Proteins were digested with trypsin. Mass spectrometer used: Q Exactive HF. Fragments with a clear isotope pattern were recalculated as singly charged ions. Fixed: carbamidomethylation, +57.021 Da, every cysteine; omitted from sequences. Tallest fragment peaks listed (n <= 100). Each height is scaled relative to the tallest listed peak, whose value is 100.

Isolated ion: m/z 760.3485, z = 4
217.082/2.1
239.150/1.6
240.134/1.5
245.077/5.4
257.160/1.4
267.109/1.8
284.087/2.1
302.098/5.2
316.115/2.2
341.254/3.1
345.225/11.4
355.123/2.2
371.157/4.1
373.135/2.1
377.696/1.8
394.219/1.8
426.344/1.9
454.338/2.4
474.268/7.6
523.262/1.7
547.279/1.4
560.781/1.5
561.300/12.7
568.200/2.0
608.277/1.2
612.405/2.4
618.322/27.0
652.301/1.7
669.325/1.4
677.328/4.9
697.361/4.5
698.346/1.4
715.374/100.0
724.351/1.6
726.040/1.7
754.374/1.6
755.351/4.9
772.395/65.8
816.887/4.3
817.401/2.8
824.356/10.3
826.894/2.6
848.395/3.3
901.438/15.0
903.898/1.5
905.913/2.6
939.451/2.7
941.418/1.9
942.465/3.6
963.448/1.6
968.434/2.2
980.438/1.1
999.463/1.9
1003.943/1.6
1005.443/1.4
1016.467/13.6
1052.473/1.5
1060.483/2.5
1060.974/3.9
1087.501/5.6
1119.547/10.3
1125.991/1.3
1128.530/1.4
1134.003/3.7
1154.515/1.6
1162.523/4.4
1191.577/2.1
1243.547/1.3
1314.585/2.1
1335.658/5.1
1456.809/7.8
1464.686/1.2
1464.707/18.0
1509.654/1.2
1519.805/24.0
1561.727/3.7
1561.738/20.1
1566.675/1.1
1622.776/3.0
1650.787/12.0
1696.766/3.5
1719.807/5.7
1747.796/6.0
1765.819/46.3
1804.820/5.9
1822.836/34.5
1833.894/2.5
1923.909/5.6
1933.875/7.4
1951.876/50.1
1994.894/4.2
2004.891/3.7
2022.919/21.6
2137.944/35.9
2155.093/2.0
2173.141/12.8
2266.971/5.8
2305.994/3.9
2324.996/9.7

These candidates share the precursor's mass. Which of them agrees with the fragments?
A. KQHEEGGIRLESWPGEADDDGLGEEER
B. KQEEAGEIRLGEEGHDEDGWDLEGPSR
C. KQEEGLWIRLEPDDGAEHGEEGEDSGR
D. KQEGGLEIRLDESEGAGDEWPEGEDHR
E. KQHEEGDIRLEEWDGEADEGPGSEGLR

Chosen: E (KQHEEGDIRLEEWDGEADEGPGSEGLR). Count of matched b and y ions: 5 for A, 4 for B, 1 for C, 1 for D and 26 for E.

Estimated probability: 99%
Annotated peaks: 217.082 -> int. SE, 239.150 -> b2-H2O, 240.134 -> b2-NH3, 245.077 -> int. DE, 257.160 -> b2, 267.109 -> int. HE, 284.087 -> int. EGD-H2O, 302.098 -> int. EGD, 316.115 -> int. EEG, 345.225 -> y3, 371.157 -> int. PGSE, 373.135 -> int. DGEA, 377.696 -> y8-H2O++, 394.219 -> b3, 474.268 -> y4, 523.262 -> b4, 547.279 -> b9++, 561.300 -> y5, 608.277 -> b15+++, 618.322 -> y6, 652.301 -> b5, 697.361 -> y7-H2O, 698.346 -> y7-NH3, 715.374 -> y7, 724.351 -> b12-NH3++, 772.395 -> y8, 816.887 -> b13-H2O++, 824.356 -> b7, 901.438 -> y9, 1016.467 -> y10, 1060.974 -> b18-NH3++, 1087.501 -> y11, 1134.003 -> b19++, 1314.585 -> y24-NH3++, 1335.658 -> b11, 1464.707 -> b12, 1650.787 -> b13, 1747.796 -> b14-H2O, 1765.819 -> b14, 1804.820 -> b15-H2O, 1822.836 -> b15, 1933.875 -> b16-H2O, 1951.876 -> b16, 2004.891 -> b17-H2O, 2022.919 -> b17, 2137.944 -> b18, 2266.971 -> b19, 2305.994 -> b20-H2O